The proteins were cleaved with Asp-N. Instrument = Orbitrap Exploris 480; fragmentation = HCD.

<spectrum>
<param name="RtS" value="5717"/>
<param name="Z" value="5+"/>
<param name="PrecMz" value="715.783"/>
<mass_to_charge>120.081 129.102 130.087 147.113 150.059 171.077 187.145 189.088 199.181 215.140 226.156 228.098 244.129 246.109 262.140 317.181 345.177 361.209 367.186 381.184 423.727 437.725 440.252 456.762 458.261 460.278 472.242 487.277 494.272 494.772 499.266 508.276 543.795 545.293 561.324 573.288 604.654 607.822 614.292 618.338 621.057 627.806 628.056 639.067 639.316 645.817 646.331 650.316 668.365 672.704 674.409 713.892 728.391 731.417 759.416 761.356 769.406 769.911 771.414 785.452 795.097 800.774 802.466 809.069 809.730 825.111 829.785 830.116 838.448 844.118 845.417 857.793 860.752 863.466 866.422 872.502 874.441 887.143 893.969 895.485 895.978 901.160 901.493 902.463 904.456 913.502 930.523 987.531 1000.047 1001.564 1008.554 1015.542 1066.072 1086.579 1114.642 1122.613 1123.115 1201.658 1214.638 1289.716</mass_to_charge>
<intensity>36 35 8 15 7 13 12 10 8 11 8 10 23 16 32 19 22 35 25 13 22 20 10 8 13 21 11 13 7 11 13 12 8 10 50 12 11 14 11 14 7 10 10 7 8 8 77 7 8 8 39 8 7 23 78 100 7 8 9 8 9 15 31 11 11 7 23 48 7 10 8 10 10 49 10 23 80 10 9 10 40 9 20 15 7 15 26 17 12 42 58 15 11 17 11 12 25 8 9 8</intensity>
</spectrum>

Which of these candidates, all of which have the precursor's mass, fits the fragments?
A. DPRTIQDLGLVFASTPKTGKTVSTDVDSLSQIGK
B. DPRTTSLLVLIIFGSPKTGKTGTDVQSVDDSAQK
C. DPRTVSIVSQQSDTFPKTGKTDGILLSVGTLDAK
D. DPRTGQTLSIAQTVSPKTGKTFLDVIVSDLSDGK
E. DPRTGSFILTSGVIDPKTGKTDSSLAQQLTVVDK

E fits best. The b and y ions that match come to 2 for A, 2 for B, 2 for C, 1 for D and 27 for E.

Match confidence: 99%
Explained peaks:
Imm-F: 120.081
y1-H2O: 129.102
y1-NH3: 130.087
y1: 147.113
internal TS-H2O: 171.077
internal LT-CO: 187.145
internal TS: 189.088
internal LT: 215.140
internal PK: 226.156
internal TGS-H2O: 228.098
y2-H2O: 244.129
internal TGS: 246.109
y2: 262.140
internal KTD: 345.177
y3: 361.209
b7++: 381.184
b8++: 437.725
y8-H2O++: 456.762
y4: 460.278
b9++: 494.272
internal PRTGS: 499.266
y5: 561.324
b6: 614.292
internal PRTGSF: 646.331
y19+++: 672.704
y6: 674.409
b14-H2O++: 713.892
b7: 761.356
y7-NH3: 785.452
y23+++: 800.774
y7: 802.466
y24+++: 829.785
y24+++ isotope: 830.116
y25+++: 863.466
b8: 874.441
y17++: 895.978
y26+++: 901.160
y26+++ isotope: 901.493
y8-NH3: 913.502
y8: 930.523
b9: 987.531
y19-NH3++: 1000.047
y9: 1001.564
y19++: 1008.554
y20++: 1066.072
b21++: 1086.579
y10: 1114.642
y21++: 1122.613
y21++ isotope: 1123.115